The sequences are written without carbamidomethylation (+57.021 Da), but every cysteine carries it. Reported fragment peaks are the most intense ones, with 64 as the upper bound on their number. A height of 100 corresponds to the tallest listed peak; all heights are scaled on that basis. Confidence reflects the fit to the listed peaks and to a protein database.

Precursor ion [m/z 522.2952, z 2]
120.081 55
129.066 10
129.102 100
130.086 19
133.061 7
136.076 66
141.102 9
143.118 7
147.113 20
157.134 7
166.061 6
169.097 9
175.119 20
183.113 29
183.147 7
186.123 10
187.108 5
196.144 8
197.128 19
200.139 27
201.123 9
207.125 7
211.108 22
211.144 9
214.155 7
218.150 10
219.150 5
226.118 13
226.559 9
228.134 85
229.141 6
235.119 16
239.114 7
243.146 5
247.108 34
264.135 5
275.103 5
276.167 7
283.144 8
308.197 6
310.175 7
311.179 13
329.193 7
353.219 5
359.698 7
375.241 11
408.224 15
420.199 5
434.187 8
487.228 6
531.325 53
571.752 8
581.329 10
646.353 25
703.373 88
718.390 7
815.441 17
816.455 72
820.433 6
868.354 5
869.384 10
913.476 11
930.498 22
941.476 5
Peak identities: y1+ (175.12), y2+ (276.17), y5+ (531.33), y6+ (646.35), y7+ (703.37), y8+ (816.46), y9+ (930.50), b2+ (228.13), y9-NH3+ (913.48), b2-NH3+ (211.11), a2+ (200.14)
Candidates, best first:
1. LNLGDGVVTR - 99%
Mods: none
Calculated mass: 1042.5771 Da
Intensity explained: 38%
Bond coverage: 7 of 9
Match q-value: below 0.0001
Organism: Fervidobacterium pennivorans
Observed mass: 1042.576 Da

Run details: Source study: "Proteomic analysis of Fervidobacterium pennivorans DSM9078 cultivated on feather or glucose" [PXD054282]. Sample: Fervidobacterium pennivorans DSM 9078. Experimental condition: strain: DSM 9078; genome: CP003260. Digested with trypsin. MS/MS acquired on Orbitrap Exploris 480.